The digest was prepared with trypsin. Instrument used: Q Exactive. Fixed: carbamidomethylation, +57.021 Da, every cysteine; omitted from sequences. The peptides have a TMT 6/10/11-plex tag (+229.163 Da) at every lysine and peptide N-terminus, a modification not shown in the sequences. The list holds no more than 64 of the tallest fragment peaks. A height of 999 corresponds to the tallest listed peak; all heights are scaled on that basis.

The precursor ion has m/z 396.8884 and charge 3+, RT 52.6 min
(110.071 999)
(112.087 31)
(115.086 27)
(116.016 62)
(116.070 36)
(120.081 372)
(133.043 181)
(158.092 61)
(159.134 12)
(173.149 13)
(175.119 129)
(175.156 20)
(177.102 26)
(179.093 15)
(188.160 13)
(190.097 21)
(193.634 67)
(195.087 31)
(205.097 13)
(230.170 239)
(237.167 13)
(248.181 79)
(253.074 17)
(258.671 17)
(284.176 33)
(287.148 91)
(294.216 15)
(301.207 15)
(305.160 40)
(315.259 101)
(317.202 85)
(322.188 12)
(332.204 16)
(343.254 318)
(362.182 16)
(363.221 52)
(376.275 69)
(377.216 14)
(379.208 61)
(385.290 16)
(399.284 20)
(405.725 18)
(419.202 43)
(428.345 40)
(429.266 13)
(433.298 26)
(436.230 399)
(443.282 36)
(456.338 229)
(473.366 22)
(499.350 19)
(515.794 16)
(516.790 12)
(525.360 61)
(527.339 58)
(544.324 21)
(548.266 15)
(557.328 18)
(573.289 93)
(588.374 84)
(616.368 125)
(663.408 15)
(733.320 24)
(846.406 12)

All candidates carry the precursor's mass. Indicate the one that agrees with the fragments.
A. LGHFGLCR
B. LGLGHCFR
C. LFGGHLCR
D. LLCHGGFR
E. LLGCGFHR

Option D: LLCHGGFR.

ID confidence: 99%
Ions assigned:
y1+	175.119
y2+	322.188
y3+	379.208
y4+	436.230
y5+	573.289
y5++	287.148
y6+	733.320
y7+	846.406
b1+	343.254
b2+	456.338
b3+	616.368
b4++	377.216
b5++	405.725
y1-NH3+	158.092
y2-NH3+	305.160
y3-NH3+	362.182
y4-NH3+	419.202
a1+	315.259
a2+	428.345
a3+	588.374
int GF-CO	177.102
int HG	195.087
int GF	205.097
imm H	110.071
imm R-NH3	112.087
imm F	120.081
imm C(cam)	133.043
cleaved tag	230.170